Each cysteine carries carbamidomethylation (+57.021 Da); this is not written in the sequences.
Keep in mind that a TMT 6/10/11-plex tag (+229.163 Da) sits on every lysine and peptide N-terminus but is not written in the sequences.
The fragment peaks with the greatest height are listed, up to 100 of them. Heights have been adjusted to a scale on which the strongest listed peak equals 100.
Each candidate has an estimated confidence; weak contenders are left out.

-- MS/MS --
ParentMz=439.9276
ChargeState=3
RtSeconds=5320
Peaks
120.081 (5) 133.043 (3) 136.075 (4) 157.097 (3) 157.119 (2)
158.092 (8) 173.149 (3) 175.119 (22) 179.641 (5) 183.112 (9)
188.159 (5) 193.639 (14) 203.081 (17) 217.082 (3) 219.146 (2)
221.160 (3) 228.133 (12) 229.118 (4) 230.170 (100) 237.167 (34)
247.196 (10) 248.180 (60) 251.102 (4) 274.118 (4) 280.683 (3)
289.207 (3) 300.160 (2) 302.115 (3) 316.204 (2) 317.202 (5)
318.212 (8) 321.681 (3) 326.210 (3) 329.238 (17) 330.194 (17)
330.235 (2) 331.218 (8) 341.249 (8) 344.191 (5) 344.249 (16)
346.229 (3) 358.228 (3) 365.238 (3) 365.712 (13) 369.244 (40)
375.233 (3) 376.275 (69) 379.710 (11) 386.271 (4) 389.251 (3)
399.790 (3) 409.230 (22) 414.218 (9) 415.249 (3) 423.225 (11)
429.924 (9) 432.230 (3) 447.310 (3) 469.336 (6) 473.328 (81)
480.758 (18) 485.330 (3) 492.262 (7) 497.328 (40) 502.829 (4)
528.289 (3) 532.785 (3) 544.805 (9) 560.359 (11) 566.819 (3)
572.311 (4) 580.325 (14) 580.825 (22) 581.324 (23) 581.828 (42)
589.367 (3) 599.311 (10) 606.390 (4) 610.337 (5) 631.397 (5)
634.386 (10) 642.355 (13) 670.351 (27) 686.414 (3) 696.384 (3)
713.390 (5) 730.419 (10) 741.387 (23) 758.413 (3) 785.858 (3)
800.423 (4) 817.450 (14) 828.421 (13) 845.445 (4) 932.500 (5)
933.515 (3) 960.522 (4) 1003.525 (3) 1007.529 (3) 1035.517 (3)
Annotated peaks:
y1 +K: 376.275
y2 +P: 473.328
y2^2: 237.167
b1 +Q: 358.228
b4 +VCI: 730.419
b5 +D: 845.445
b3-H2O: 599.311
b4-NH3: 713.390
b5-NH3: 828.421
a1: 330.235
immonium C(cam): 133.043
tag ion: 230.170
Peptide: QVCIDPK, 40%
Precursor neutral mass: 1316.761 Da

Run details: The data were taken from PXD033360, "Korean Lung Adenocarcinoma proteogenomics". Species sampled: Homo sapiens. Experimental condition: material: lung tissue; clinical group: never-smoker lung adenocarcinoma without EGFR or ALK alteration; extract: tryptic peptides, high-pH reversed-phase fraction, global proteome; fraction: 13. Cleavage enzyme: trypsin. Run on Q Exactive, fragmented with HCD.